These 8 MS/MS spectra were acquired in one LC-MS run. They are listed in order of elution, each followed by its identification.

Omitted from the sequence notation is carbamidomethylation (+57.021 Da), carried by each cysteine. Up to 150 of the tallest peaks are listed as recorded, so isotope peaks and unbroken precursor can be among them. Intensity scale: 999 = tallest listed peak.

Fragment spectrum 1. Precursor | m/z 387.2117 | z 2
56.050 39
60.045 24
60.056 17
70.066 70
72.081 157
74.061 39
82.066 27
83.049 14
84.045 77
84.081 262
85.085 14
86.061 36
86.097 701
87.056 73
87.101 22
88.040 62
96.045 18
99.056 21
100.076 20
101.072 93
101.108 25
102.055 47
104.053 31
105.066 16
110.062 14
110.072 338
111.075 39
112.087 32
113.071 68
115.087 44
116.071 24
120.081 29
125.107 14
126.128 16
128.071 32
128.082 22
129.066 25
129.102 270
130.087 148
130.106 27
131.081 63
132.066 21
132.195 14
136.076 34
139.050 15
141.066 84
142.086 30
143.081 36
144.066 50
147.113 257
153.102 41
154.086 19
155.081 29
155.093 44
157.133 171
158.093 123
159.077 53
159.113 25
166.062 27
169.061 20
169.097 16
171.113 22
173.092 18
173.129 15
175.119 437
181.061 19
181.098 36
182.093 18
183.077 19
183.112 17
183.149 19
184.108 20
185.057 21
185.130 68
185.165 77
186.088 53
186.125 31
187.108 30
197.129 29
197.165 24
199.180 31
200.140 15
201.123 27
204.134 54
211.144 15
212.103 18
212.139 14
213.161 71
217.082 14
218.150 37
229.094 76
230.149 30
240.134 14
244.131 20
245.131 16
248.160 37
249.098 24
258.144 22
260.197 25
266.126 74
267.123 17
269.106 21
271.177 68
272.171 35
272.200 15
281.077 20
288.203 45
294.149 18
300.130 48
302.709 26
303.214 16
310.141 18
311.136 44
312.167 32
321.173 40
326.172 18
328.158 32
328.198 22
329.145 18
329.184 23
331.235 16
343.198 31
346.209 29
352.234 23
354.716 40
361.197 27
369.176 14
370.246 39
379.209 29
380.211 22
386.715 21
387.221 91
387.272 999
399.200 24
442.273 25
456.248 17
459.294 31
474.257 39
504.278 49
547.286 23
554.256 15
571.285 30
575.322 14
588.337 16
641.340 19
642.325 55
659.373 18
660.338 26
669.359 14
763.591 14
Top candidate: NAEQALK
Match probability: 90%
Precursor mass error: +1.2 ppm | Cleavages seen: 6 of 6 | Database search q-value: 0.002
Assignments:
mz,ion
147.113,y1
260.197,y2
331.235,y3
459.294,y4
230.149,y4++
588.337,y5
659.373,y6
186.088,b2
129.102,y1-H2O
130.087,y1-NH3
169.061,b2-NH3
87.056,a1
158.093,a2
311.136,internal-AEQ-H2O
329.145,internal-AEQ
84.045,immonium E-H2O
84.081,immonium K-NH3
86.097,immonium L/I
101.072,immonium Q
101.108,immonium K
102.055,immonium E
85.085,immonium K-NH3 M+1
87.101,immonium L/I M+1
130.106,y1-H2O M+1

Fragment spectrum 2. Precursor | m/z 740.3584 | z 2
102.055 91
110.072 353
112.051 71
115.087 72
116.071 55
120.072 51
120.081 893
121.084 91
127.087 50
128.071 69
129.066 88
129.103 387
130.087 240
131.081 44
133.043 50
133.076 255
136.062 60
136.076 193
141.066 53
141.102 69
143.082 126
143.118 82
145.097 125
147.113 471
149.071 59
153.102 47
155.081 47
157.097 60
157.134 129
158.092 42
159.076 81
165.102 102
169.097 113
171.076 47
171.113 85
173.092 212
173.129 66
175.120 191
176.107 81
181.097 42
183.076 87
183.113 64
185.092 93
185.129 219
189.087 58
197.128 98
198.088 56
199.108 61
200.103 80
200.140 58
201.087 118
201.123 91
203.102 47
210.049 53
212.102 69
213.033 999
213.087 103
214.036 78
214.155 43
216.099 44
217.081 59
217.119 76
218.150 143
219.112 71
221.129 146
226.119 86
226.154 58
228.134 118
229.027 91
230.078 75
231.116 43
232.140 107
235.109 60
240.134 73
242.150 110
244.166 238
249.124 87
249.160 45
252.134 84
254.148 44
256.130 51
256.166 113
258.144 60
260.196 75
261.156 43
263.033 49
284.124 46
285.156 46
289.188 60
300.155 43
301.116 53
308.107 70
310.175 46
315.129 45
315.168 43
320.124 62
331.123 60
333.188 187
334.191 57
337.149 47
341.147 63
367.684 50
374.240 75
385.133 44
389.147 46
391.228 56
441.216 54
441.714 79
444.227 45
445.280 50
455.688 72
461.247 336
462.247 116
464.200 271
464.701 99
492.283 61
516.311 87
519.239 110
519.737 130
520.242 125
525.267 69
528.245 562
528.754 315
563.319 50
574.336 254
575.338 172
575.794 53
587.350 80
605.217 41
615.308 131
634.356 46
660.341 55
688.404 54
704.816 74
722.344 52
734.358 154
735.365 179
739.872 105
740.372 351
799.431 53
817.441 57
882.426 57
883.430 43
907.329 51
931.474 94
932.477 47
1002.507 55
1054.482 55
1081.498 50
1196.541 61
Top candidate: FTNDANETAAANLK
Match probability: 99%
Precursor mass error: +1.4 ppm | Cleavages seen: 11 of 13 | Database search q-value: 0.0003
Assignments:
mz,ion
147.113,y1
260.196,y2
374.240,y3
445.280,y4
516.311,y5
587.350,y6
688.404,y7
817.441,y8
931.474,y9
1002.507,y10
249.124,b2
129.103,y1-H2O
130.087,y1-NH3
799.431,y8-H2O
231.116,b2-H2O
221.129,a2
102.055,immonium E
120.081,immonium F
121.084,immonium F M+1
932.477,y9 M+1

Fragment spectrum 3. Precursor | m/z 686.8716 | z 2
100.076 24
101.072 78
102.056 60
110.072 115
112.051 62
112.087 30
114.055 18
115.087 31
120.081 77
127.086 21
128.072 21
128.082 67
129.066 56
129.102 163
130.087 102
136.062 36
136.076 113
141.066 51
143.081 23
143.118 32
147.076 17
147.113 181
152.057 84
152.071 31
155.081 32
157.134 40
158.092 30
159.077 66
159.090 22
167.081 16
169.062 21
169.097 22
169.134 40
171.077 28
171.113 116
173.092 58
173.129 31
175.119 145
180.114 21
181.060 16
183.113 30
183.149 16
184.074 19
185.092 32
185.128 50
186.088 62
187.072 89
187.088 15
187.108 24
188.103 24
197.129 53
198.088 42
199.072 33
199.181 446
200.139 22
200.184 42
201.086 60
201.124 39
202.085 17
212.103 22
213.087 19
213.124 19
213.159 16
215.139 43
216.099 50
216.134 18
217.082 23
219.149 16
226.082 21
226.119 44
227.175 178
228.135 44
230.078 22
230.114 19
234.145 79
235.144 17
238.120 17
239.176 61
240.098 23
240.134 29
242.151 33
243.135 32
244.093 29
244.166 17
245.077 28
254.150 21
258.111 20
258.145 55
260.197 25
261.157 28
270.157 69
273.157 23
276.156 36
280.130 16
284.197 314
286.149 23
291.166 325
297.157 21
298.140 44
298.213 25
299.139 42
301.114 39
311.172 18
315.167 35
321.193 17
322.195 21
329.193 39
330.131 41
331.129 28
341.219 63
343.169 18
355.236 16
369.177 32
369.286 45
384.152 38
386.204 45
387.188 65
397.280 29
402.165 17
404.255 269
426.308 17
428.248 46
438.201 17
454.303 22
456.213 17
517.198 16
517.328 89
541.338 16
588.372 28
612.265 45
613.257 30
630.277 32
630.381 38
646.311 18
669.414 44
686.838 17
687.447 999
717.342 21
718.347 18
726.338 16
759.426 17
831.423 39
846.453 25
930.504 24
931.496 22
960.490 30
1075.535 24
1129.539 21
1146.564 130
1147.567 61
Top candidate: IIADNSELIQEK
Match probability: 99%
Precursor mass error: +3.0 ppm | Cleavages seen: 8 of 11 | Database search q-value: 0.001
Assignments:
mz,ion
147.113,y1
276.156,y2
630.381,y5
759.426,y6
846.453,y7
960.490,y8
1075.535,y9
1146.564,y10
227.175,b2
298.213,b3
129.102,y1-H2O
130.087,y1-NH3
258.145,y2-H2O
386.204,y3-H2O
387.188,y3-NH3
1129.539,y10-NH3
726.338,b7-NH3
199.181,a2
301.114,internal-ADN
355.236,internal-LIQ
101.072,immonium Q
102.056,immonium E
200.184,a2 M+1
1147.567,y10 M+1

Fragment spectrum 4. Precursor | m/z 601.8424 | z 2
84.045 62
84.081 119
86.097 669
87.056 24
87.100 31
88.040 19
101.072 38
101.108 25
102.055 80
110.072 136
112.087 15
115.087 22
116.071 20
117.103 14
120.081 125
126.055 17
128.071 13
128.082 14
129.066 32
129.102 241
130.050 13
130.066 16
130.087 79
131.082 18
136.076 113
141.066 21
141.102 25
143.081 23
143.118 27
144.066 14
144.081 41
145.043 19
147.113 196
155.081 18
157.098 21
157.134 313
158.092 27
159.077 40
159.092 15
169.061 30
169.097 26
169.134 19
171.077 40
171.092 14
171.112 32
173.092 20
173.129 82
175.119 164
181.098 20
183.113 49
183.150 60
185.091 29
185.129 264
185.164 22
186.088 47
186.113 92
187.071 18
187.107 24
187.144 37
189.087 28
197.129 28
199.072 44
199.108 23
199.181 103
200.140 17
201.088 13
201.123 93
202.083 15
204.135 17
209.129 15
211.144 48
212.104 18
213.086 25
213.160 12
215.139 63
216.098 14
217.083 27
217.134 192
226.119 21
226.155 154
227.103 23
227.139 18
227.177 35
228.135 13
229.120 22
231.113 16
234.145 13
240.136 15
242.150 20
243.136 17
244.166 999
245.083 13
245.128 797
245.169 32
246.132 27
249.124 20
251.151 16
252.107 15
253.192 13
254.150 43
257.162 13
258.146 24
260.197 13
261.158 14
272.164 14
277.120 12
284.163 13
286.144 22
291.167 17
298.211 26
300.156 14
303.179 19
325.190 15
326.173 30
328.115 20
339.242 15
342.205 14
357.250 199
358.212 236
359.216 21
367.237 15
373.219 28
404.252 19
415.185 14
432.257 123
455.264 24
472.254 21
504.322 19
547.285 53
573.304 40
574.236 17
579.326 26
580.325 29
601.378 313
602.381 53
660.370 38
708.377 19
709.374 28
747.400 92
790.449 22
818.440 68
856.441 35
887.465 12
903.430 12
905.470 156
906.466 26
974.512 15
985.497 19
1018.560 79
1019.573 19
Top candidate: AILSASLDGTVR
Match probability: 99%
Precursor mass error: +3.0 ppm | Cleavages seen: 8 of 11 | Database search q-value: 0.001
Assignments:
mz,ion
175.119,y1
432.257,y4
547.285,y5
660.370,y6
747.400,y7
818.440,y8
905.470,y9
1018.560,y10
185.129,b2
298.211,b3
158.092,y1-NH3
257.162,y2-NH3
358.212,y3-NH3
887.465,y9-H2O
367.237,b4-H2O
157.134,a2
240.136,internal-GTV-H2O
258.146,internal-GTV
86.097,immonium L/I
88.040,immonium D
112.087,immonium R-NH3
87.100,immonium L/I M+1
359.216,y3-NH3 M+1
906.466,y9 M+1

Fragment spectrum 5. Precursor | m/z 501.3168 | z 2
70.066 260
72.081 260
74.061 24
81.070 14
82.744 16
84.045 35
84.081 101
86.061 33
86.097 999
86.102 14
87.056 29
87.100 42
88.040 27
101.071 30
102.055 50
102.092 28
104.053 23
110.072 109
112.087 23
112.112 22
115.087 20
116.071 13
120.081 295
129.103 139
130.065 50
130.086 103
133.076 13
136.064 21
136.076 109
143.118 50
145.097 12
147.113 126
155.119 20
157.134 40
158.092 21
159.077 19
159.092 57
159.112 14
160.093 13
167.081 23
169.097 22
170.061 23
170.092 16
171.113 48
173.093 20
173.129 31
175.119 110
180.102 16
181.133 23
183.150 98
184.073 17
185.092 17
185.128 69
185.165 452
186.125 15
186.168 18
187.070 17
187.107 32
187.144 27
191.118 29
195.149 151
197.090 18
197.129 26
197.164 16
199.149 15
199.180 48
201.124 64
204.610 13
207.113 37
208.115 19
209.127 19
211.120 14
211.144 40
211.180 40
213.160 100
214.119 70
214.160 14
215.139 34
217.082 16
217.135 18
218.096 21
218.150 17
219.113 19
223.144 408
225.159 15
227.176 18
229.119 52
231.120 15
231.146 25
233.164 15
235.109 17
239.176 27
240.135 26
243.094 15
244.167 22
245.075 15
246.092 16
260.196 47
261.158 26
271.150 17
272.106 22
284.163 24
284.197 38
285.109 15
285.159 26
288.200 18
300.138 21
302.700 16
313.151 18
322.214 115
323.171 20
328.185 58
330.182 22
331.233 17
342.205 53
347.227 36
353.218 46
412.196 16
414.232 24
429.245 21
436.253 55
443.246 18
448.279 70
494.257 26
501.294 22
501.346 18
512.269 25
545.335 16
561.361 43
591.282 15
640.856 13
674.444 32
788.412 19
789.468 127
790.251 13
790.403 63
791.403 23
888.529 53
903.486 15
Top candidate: IVDILTSLK
Match probability: 99%
Precursor mass error: +2.2 ppm | Cleavages seen: 8 of 8 | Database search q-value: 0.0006
Assignments:
mz,ion
147.113,y1
260.196,y2
347.227,y3
448.279,y4
561.361,y5
674.444,y6
789.468,y7
888.529,y8
213.160,b2
328.185,b3
129.103,y1-H2O
130.086,y1-NH3
436.253,y8-NH3++
195.149,b2-H2O
185.165,a2
173.129,internal-SL-CO
187.144,internal-LT-CO
197.129,internal-LT-H2O
199.180,internal-IL-CO
201.124,internal-SL
215.139,internal-LT
227.176,internal-IL
229.119,internal-DI
443.246,internal-DILT
72.081,immonium V
74.061,immonium T
84.081,immonium K-NH3
86.097,immonium L/I
88.040,immonium D
87.100,immonium L/I M+1
186.168,a2 M+1

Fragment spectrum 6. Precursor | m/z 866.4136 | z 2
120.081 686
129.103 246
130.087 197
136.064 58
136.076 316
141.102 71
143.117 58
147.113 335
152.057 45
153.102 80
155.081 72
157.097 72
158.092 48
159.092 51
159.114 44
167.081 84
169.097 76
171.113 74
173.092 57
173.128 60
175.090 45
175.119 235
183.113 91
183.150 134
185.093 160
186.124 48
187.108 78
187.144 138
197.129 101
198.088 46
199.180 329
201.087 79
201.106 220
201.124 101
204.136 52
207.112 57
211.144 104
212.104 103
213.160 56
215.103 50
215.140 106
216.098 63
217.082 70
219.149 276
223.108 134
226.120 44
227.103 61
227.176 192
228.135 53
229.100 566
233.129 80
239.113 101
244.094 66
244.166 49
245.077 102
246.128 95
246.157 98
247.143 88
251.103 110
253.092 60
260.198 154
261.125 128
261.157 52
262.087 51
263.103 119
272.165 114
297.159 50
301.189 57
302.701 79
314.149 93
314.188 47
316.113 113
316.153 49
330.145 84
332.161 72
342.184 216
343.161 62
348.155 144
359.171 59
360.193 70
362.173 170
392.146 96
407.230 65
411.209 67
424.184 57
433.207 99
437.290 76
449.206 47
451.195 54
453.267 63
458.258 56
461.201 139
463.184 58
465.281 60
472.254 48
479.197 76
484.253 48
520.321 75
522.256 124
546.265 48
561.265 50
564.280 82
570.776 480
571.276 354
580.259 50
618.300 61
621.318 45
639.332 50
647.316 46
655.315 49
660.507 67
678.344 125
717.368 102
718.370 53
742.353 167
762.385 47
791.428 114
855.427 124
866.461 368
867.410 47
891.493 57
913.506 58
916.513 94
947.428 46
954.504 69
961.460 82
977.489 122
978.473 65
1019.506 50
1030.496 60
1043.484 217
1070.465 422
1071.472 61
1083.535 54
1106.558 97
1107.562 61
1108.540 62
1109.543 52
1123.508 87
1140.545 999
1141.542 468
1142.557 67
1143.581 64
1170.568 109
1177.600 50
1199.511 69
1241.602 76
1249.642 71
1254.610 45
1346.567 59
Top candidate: VFDEASEVLGYDM[Oxidation]LK
Match probability: 99%
Precursor mass error: +3.1 ppm | Cleavages seen: 12 of 14 | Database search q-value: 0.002
Assignments:
mz,ion
147.113,y1
260.198,y2
407.230,y3
522.256,y4
742.353,y6
855.427,y7
954.504,y8
1083.535,y9
1170.568,y10
1241.602,y11
621.318,y11++
247.143,b2
362.173,b3
129.103,y1-H2O
130.087,y1-NH3
458.258,y4-CH4SO
678.344,y6-CH4SO
791.428,y7-CH4SO
1177.600,y11-CH4SO
219.149,a2
316.113,internal-DEA
392.146,internal-FDE
449.206,internal-LGYD
463.184,internal-FDEA
120.081,immonium F
136.076,immonium Y
Another precursor seems to contribute: SYPMLPPNDVWGEAR (2+, m/z 866.41): y1 175.119, y2 246.157, b2 251.103, b3 348.155, b4 479.197, y5 618.300, y6 717.368, y9 1043.484, y10 1140.545

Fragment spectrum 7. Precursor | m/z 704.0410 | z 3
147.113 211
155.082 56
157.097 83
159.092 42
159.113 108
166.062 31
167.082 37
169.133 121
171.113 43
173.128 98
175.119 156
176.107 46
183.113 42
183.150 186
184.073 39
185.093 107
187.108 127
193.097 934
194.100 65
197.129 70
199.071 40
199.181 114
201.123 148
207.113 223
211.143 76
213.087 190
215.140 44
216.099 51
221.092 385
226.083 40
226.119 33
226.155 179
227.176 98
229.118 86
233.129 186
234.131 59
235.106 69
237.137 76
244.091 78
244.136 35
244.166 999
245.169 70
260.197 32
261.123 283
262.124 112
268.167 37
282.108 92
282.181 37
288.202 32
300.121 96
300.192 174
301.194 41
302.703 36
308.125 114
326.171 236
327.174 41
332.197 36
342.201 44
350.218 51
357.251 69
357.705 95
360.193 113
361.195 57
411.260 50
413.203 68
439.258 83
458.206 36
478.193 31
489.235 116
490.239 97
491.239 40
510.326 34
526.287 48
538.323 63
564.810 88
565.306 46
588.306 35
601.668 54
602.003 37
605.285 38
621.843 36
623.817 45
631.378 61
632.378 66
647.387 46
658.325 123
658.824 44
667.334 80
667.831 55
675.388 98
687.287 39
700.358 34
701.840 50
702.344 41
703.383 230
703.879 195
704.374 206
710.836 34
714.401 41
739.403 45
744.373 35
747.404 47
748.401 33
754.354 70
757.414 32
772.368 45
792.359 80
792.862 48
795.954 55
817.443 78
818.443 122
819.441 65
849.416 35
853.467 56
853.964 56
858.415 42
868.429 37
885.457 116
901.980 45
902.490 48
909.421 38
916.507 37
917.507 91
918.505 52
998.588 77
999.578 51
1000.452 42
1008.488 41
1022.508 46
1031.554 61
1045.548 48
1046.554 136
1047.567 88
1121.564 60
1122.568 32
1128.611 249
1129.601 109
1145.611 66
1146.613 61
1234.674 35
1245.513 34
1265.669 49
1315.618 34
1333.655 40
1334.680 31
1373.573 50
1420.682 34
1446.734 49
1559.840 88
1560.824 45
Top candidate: GYSPDLIVHPGMTANSIIPK
Match probability: 99%
Precursor mass error: +3.9 ppm | Cleavages seen: 11 of 19 | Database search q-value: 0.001
Assignments:
mz,ion
147.113,y1
244.166,y2
357.251,y3
1031.554,y10
1128.611,y11
564.810,y11++
1265.669,y12
739.403,y14++
795.954,y15++
853.467,y16++
601.668,y17+++
221.092,b2
308.125,b3
226.155,y2-H2O
868.429,b17-H2O++
193.097,a2
282.108,internal-SPD-H2O
300.121,internal-SPD
326.171,internal-PDL
342.201,internal-DLI
350.218,internal-IVH
411.260,internal-SIIP
413.203,internal-SPDL
439.258,internal-PDLI
458.206,internal-PGMTA
538.323,internal-PDLIV
194.100,a2 M+1
245.169,y2 M+1
327.174,internal-PDL M+1
602.003,y17+++ M+1
853.964,y16++ M+1
Another precursor seems to contribute: SVLLLPIGAADDMAHSQNEK (3+, m/z 703.69): b2 187.108, b3 300.192, y5 605.285, y11 1245.513, y13 1373.573

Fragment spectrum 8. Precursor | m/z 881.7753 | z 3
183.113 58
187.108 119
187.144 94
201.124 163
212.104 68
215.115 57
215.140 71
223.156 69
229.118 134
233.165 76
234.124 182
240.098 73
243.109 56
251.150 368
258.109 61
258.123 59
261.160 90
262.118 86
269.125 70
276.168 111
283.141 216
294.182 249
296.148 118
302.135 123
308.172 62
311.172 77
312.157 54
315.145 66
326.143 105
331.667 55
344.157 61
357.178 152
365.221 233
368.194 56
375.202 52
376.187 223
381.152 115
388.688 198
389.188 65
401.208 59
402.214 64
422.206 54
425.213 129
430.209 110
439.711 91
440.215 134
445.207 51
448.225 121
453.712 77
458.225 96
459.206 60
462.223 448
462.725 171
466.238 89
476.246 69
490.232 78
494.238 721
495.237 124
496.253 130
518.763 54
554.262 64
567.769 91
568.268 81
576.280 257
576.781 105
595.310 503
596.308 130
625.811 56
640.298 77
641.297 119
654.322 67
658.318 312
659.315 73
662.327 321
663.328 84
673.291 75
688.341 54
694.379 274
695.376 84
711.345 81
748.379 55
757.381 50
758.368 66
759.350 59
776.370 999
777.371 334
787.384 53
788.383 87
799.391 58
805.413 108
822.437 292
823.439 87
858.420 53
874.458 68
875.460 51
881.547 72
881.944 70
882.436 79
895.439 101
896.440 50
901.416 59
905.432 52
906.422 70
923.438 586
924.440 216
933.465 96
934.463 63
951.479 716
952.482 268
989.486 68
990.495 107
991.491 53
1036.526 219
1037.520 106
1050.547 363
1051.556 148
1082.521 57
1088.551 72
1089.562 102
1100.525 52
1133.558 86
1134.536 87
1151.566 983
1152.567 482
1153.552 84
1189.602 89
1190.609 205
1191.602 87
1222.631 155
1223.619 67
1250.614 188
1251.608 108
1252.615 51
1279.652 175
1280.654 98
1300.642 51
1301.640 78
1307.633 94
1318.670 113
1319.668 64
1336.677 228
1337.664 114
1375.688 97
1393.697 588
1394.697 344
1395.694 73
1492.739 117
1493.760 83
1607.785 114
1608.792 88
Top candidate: LHGGEPANFLDVGGGATVEQVTEAFK
Match probability: 99%
Precursor mass error: +2.4 ppm | Cleavages seen: 20 of 25 | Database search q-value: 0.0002
Assignments:
mz,ion
294.182,y2
365.221,y3
183.113,y3++
595.310,y5
694.379,y6
822.437,y7
951.479,y8
476.246,y8++
1050.547,y9
1222.631,y11
1279.652,y12
1336.677,y13
1393.697,y14
1607.785,y16
251.150,b2
308.172,b3
494.238,b5
296.148,b6++
662.327,b7
331.667,b7++
776.370,b8
388.688,b8++
923.438,b9
462.223,b9++
1036.526,b10
518.763,b10++
576.280,b11++
1250.614,b12
625.811,b12++
1307.633,b13
654.322,b13++
711.345,b15++
805.413,y7-NH3
933.465,y8-H2O
1318.670,y13-H2O
1375.688,y14-H2O
688.341,y14-H2O++
759.350,b8-NH3
905.432,b9-H2O
453.712,b9-NH3++
567.769,b11-NH3++
788.383,b17-H2O++
223.156,a2
466.238,a5
748.379,a8
895.439,a9
201.124,internal-TV
229.118,internal-LD
233.165,internal-FL-CO
234.124,internal-NF-CO
240.098,internal-EQ-H2O
243.109,internal-GGGA
258.109,internal-EQ
261.160,internal-FL
262.118,internal-NF
283.141,internal-PAN
302.135,internal-TEA
357.178,internal-VEQ
375.202,internal-NFL
376.187,internal-FLD
381.152,internal-HGGE
430.209,internal-PANF
458.225,internal-TVEQ
490.232,internal-NFLD
658.318,internal-PANFLD
389.188,b8++ M+1
462.725,b9++ M+1
495.237,b5 M+1
568.268,b11-NH3++ M+1
576.781,b11++ M+1
596.308,y5 M+1
659.315,internal-PANFLD M+1
663.328,b7 M+1
777.371,b8 M+1
823.439,y7 M+1
896.440,a9 M+1
924.440,b9 M+1
934.463,y8-H2O M+1
952.482,y8 M+1
1051.556,y9 M+1
1251.608,b12 M+1
1252.615,b12 M+2
1280.654,y12 M+1
1319.668,y13-H2O M+1
1394.697,y14 M+1
1395.694,y14 M+2
1608.792,y16 M+1

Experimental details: Organisms in this study: Caenorhabditis elegans and Homo sapiens. Proteins were digested with trypsin. Setup: Q Exactive HF, HCD.